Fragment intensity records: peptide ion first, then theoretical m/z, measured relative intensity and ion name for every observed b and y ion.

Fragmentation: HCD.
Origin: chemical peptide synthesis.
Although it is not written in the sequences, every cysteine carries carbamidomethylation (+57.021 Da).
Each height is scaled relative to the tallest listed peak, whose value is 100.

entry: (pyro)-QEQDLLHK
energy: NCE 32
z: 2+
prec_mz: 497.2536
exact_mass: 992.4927
ions:
  147.1128: 51  # y1
  241.0819: 58  # b2
  255.6736: 2  # y4++
  284.1717: 100  # y2
  313.1870: 2  # y5++
  369.1405: 47  # b3
  377.2163: 18  # y6++
  397.2558: 56  # y3
  441.7376: 3  # y7++
  484.1674: 87  # b4
  510.3398: 44  # y4
  597.2515: 17  # b5
  625.3668: 59  # y5
  710.3356: 3  # b6
  753.4254: 11  # y6
  847.3945: 6  # b7

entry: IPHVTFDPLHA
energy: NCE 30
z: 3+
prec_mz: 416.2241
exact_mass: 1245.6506
ions:
  211.1441: 5  # b2
  219.1290: 19  # y4++
  227.1139: 100  # y2
  340.1979: 13  # y3
  348.2030: 37  # b3
  437.2507: 85  # y4
  447.2714: 6  # b4
  518.7642: 19  # y9++
  548.3191: 11  # b5
  552.2776: 16  # y5
  567.2905: 15  # y10++
  699.3461: 8  # y6
  800.3937: 17  # y7
  810.4145: 13  # b7
  899.4622: 28  # y8
  907.4672: 17  # b8

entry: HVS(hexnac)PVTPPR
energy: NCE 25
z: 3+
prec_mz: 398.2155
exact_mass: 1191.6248
ions:
  175.1190: 3  # y1
  237.1346: 100  # b2
  272.1717: 3  # y2
  333.7003: 4  # y6++
  369.2245: 21  # y3
  470.2722: 17  # y4
  569.3406: 2  # y5
  666.3933: 46  # y6

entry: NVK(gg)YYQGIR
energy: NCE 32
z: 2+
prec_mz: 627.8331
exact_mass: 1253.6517
ions:
  175.1190: 15  # y1
  214.1186: 10  # b2
  288.2030: 6  # y2
  345.2245: 15  # y3
  456.2565: 25  # b3
  473.2831: 12  # y4
  521.2775: 26  # y7++
  570.8116: 21  # y8++
  619.3198: 7  # b4
  636.3464: 37  # y5
  799.4097: 100  # y6
  1041.5476: 62  # y7

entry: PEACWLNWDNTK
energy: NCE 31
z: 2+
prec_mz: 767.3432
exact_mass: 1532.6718
ions:
  147.1128: 42  # y1
  227.1026: 100  # b2
  248.1605: 25  # y2
  298.1397: 60  # b3
  362.2034: 29  # y3
  458.1704: 23  # b4
  477.2303: 30  # y4
  644.2497: 17  # b5
  663.3097: 41  # y5
  757.3338: 10  # b6
  777.3526: 64  # y6
  871.3767: 8  # b7
  890.4366: 47  # y7
  1057.4561: 4  # b8
  1076.5160: 45  # y8
  1236.5466: 26  # y9
  1307.5837: 49  # y10
  1387.5736: 4  # b11
  1436.6263: 14  # y11

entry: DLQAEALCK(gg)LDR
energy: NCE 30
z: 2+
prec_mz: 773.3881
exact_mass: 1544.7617
ions:
  175.1190: 20  # y1
  229.1183: 32  # b2
  290.1459: 12  # y2
  357.1768: 47  # b3
  403.2299: 14  # y3
  428.2140: 31  # b4
  495.2635: 4  # y7++
  557.2566: 13  # b5
  559.7848: 3  # y8++
  595.3033: 5  # y9++
  628.2937: 17  # b6
  645.3679: 18  # y4
  659.3326: 11  # y10++
  715.8746: 3  # y11++
  741.3777: 5  # b7
  805.3985: 68  # y5
  918.4825: 66  # y6
  989.5197: 93  # y7
  1118.5623: 83  # y8
  1189.5994: 100  # y9
  1317.6580: 11  # y10

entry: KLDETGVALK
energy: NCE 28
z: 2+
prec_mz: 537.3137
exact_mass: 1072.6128
ions:
  147.1128: 63  # y1
  242.1863: 23  # b2
  260.1969: 36  # y2
  331.2340: 30  # y3
  357.2133: 10  # b3
  372.2003: 4  # b7++
  407.7189: 5  # b8++
  430.3024: 3  # y4
  464.2609: 3  # b9++
  486.2558: 5  # b4
  487.3239: 11  # y5
  587.3035: 4  # b5
  588.3715: 18  # y6
  644.3250: 6  # b6
  717.4141: 23  # y7
  743.3934: 26  # b7
  814.4305: 70  # b8
  832.4411: 100  # y8
  927.5146: 50  # b9
  945.5251: 88  # y9

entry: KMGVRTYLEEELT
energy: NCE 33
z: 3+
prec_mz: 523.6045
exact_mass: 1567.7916
ions:
  120.0655: 100  # y1
  233.1496: 11  # y2
  260.1427: 2  # b2
  418.7260: 3  # b7++
  475.2680: 10  # b8++
  539.7893: 25  # b9++
  572.3337: 2  # b5
  604.3106: 58  # b10++
  655.3353: 10  # y11++
  668.8319: 69  # b11++
  725.3740: 6  # b12++
  836.4447: 5  # b7
  949.5288: 7  # b8
  1078.5714: 13  # b9
  1207.6140: 8  # b10
  1336.6566: 7  # b11